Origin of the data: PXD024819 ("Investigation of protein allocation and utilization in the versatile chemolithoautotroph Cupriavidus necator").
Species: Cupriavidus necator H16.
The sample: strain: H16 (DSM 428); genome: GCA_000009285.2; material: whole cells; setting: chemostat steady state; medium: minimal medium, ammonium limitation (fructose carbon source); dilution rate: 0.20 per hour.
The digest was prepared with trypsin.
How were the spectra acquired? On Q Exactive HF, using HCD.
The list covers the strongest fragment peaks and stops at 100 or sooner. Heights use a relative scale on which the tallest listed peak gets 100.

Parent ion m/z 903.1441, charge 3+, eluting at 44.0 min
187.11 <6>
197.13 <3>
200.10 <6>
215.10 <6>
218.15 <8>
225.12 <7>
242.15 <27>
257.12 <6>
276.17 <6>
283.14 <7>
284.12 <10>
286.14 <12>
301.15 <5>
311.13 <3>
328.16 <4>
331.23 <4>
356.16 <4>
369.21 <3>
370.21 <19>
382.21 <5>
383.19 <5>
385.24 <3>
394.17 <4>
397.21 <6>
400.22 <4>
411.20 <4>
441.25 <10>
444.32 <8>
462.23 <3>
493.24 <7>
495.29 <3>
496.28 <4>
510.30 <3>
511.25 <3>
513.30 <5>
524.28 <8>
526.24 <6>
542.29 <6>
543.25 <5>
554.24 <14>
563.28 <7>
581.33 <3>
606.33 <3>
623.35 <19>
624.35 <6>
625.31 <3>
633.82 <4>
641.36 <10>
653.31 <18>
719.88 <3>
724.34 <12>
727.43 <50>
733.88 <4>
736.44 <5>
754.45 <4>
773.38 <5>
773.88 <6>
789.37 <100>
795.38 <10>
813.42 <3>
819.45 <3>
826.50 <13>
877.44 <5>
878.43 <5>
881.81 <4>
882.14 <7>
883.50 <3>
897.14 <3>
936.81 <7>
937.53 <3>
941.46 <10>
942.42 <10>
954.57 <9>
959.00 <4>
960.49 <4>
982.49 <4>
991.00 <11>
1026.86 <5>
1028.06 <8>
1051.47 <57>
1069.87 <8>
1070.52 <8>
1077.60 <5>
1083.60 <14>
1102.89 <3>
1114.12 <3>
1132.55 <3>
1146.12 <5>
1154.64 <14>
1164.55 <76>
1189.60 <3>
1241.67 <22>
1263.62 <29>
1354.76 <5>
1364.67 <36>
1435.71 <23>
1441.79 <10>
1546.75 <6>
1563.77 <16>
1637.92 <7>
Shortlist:
1. DVAMHVAAM[+15.9949]KPVSLSAEQVPADLIAK 99%
Calculated mass: 2706.4085 Da
Precursor mass error: +0.7 ppm
Bond coverage: 20 of 25
Source protein: Elongation factor Ts (tsf, Q0KA17)
Taxon: Cupriavidus necator
Neutral mass: 2706.410 Da
Order not shown by the fragments: D1-V2, P11-V12, P20-D22, A25-K26
What each peak is:
| m/z | ion |
|---|---|
| 727.43 | y7 |
| 1241.67 | y12 |
| 653.31 | b6 |
| 554.24 | b5 |
| 1154.64 | y11 |
| 1083.60 | y10 |
| 826.50 | y8 |
| 286.14 | b3 |
| 724.34 | b7 |
| 991.00 | b19++ |
| 941.46 | b18++ |
| 795.38 | b8 |
| 284.12 | int. PAD |
| 942.42 | b9 |
| 1441.79 | y14 |
| 954.57 | y9 |
| 1070.52 | b10 |
| 218.15 | y2 |
| 444.32 | y4 |
| 1028.06 | y20++ |
| 882.14 | precursor-CH4SO+++ isotope |
| 1637.92 | y16 |
| 215.10 | b2 |
| 526.24 | a5 |
| 397.21 | int. PADL |
| 187.11 | a2 |
| 1077.60 | y21++ |
| 877.44 | b17++ |
| 1146.12 | y22++ |
| 1354.76 | y13 |
| 383.19 | int. VPAD |
| 331.23 | y3 |
| 733.88 | b14++ |
| 881.81 | precursor-CH4SO+++ |
| 633.82 | b12++ |
| 982.49 | b19-NH3++ |
| 1114.12 | y22-CH4SO++ |
| 1132.55 | b22++ |
| 937.53 | y9-NH3 |
| 883.50 | y17++ |
| 897.14 | precursor-H2O+++ |
| 819.45 | y16++ |
| 581.33 | int. PADLIA |
| 625.31 | b12-NH3++ |
Likely also present: IQQATVLFDPETGETR/2 at m/z 902.96, with b2 242.15, y2 276.17, b3 370.21, b4 441.25, y4 462.23, b5 542.29, y5 563.28, b6 641.36, b7 754.45, y7 789.37, y9 1051.47, y10 1164.55, y11 1263.62, y12 1364.67, y13 1435.71, y14 1563.77